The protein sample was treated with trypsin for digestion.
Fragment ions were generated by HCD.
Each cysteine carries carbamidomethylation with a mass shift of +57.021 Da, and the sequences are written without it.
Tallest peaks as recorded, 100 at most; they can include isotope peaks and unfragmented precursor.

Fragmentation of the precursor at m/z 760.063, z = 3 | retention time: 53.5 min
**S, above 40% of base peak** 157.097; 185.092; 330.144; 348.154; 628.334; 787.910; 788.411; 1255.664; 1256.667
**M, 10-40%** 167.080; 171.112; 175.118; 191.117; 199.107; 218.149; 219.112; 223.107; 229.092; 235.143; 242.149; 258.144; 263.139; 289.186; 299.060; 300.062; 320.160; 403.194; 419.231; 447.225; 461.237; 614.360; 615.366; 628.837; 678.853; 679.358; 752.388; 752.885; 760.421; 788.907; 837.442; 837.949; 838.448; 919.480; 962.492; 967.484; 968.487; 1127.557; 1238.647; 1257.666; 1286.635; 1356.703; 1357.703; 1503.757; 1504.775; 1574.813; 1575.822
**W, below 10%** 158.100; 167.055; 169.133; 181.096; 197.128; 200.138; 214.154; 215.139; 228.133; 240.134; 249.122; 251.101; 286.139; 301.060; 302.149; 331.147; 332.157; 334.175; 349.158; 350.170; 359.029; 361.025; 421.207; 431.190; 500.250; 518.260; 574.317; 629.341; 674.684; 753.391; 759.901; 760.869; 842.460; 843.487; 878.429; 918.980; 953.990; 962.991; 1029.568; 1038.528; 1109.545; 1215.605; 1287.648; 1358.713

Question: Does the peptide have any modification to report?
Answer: Yes, it carries carbamylation on the N-terminus.

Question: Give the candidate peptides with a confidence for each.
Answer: (carb)-ITPSYVAFTPEGERLIGDAAK (confidence 0.99)

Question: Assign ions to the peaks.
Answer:
157.097 b1
1255.664 y12
787.910 y15++
348.154 int PSY
628.334 y12++
1256.667 y12 iso1
788.411 y15++ iso1
330.144 int PSY-H2O
185.092 int PS
289.186 y3
628.837 y12++ iso1
752.885 y14++ iso1
419.231 int VAFT
788.907 y15++ iso2
1356.703 y13
1357.703 y13 iso1
837.442 y16++
678.853 y13++
1503.757 y14
167.080 int PS-H2O
235.143 int YV-CO
752.388 y14++
258.144 b2
1574.813 y15
320.160 int AFT
447.225 int PSYV
219.112 int AF
838.448 y16++ iso2
1575.822 y15 iso1
218.149 y2
199.107 int TP
461.237 y5
679.358 y13++ iso1
1257.666 y12 iso2
171.112 int VA
223.107 int SY-CO
263.139 int YV
962.492 y18++
191.117 int AF-CO
837.949 y16++ iso1
1238.647 y12-NH3
1029.568 y10
251.101 int SY
331.147 int PSY-H2O iso1
286.139 int TPS
334.175 int YVA
302.149 int AFT-H2O
181.096 int TP-H2O
349.158 int PSY iso1
350.170 int SYV
332.157 int SYV-H2O
629.341 y12++ iso2
240.134 b2-H2O
753.391 y14++ iso2
421.207 int SYVA
1358.713 y13 iso2
249.122 int FT
518.260 int PSYVA
843.487 y8
200.138 y2-H2O
918.980 y17++
574.317 y6
962.991 y18++ iso1
158.100 b1 iso1

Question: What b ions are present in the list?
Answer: b1 and b2.

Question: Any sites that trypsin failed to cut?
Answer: 1 missed, following R14.

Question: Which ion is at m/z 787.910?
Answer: You are looking at y15++ at m/z 787.910, which corresponds to the last 15 residues (AFTPEGERLIGDAAK), charge 2+.

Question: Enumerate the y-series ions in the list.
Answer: y2, y3, y5, y6, y8, y10, y12, y13, y14, y15, y16, y17 and y18.